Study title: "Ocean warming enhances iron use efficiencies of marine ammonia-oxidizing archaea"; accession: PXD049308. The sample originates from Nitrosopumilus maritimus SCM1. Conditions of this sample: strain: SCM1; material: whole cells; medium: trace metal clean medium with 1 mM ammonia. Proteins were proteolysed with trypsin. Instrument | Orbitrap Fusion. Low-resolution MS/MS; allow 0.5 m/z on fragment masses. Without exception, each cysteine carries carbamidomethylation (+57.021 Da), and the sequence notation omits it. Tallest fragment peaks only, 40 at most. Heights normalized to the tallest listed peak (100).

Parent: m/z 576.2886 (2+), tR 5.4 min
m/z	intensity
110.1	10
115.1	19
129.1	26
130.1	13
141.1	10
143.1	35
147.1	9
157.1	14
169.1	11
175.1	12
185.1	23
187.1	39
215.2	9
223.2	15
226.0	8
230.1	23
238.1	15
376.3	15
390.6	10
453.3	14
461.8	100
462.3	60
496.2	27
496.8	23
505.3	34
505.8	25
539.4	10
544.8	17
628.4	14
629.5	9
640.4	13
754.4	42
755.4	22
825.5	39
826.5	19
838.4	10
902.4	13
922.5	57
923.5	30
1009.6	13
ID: AASPANTYGATK
Certainty: 0.99
PTMs: none
Precursor error: +0.7 ppm
Protein match: Polysaccharide biosynthesis protein CapD (Nmar_0146, A9A1S5)
Protein positions: 127-138
Protein's organism: Nitrosopumilus maritimus
Precursor neutral mass: 1150.563 Da
Stretches of unproven order: G9-T11
Peaks accounted for: y1 (147.1), y4 (376.3), y5 (539.4), y6 (640.4), y7 (754.4), y8 (825.5), y9 (922.5), y9 2+ (461.8), y10 (1009.6), y10 2+ (505.3), b2 (143.1), b3 (230.1), y1-H2O (129.1), a2 (115.1), y7 isotope (755.4), y8 isotope (826.5), y9 isotope (923.5)